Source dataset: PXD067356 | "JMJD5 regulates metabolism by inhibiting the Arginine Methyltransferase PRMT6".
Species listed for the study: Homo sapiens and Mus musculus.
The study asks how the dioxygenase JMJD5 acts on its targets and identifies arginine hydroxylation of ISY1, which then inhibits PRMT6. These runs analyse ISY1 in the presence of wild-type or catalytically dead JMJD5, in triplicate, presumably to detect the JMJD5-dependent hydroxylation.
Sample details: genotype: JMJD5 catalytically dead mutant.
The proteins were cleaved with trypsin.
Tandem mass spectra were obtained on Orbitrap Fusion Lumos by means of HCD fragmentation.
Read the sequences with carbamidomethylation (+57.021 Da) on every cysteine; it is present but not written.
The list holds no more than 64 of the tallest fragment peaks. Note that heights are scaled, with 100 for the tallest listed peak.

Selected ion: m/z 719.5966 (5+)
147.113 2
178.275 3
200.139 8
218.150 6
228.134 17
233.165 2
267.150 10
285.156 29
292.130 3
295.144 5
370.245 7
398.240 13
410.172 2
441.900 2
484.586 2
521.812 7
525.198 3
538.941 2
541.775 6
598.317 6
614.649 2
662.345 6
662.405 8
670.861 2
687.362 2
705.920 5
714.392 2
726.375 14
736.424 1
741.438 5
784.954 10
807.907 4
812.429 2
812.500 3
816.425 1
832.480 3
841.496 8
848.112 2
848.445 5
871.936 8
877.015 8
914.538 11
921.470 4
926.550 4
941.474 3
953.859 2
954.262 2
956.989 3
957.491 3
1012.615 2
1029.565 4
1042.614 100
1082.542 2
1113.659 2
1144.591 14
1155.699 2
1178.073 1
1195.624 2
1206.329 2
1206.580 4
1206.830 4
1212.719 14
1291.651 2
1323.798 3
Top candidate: MAHSRTSTPLLQQYQVALSASPLTSLPRLLDAK [99%]
Molecular formula: C158H265N45O48S
Share of listed intensity explained: 36%
Organism: Homo sapiens
Neutral mass: 3592.947 Da
Residues the ladder does not order: M1-L10, P22-L23, S25-L26, P27-D31
Fragment annotation:
y1	147.113
y2-H2O	200.139
y2	218.150
y7-NH3^2	398.240
b12^3	441.900
b13^3	484.586
b14^3	538.941
b10^2	541.775
b11^2	598.317
b16^3	614.649
b12^2	662.345
y12^2	662.405
y13^2	705.920
b13^2	726.375
y14^2	741.438
y15^2	784.954
b14^2	807.907
y7	812.500
y16^2	841.496
b15^2	871.936
y17^2	877.015
b16^2	921.470
y18^2	926.550
b17^2	956.989
b17^2 isotope	957.491
y9	1012.615
b10	1082.542
y10	1113.659
b11	1195.624
y12	1323.798
Another precursor seems to contribute: FFDDPMLLELAK, charge 2, m/z 719.87; its peaks: b2 295.144, b3 410.172, b4 525.198, y8 914.538, y9 1029.565, y10 1144.591